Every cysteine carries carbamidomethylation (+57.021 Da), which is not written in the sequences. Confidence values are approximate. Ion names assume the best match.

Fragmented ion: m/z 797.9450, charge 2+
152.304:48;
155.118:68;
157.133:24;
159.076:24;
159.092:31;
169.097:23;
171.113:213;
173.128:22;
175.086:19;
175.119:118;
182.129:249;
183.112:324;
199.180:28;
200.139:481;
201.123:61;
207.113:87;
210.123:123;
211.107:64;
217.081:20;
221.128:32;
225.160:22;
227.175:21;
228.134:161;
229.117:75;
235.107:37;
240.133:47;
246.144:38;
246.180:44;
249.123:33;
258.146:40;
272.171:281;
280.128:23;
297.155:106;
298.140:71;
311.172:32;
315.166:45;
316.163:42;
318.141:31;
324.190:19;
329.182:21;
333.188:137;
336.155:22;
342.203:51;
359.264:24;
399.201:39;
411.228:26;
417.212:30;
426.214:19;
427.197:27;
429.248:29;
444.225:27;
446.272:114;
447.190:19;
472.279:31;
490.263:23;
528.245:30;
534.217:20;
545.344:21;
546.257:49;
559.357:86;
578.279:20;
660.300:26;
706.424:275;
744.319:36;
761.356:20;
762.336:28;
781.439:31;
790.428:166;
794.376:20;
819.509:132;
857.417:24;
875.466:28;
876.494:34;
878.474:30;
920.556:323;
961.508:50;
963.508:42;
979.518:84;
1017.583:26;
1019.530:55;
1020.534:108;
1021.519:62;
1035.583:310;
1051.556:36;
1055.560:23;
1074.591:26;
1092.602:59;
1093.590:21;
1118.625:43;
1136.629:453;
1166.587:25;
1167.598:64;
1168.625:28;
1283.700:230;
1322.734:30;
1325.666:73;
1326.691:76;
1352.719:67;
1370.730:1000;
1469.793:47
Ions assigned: y2 +LN 246.144, b2 +TV 201.123, b8 878.474, b9 +T 979.518, b9²⁺ 490.263, b10 +I 1092.602, y2-H2O 228.134, y2-NH3 229.117, y10-H2O 1055.560, b2-H2O 183.112, b9-H2O 961.508, b10-H2O 1074.591, a2 173.128
Putative peptide: TVLAHLENTIVSALN, 0.60
Measured neutral mass: 1593.875 Da

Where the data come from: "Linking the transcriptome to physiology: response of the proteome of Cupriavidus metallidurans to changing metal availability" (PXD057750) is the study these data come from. The sample originates from Cupriavidus metallidurans CH34. Experimental condition: medium: Tris-buffered mineral salt medium with sodium gluconate. The protease used was trypsin. For these measurements the instrument was Orbitrap Exploris 480 and fragmentation was done by HCD.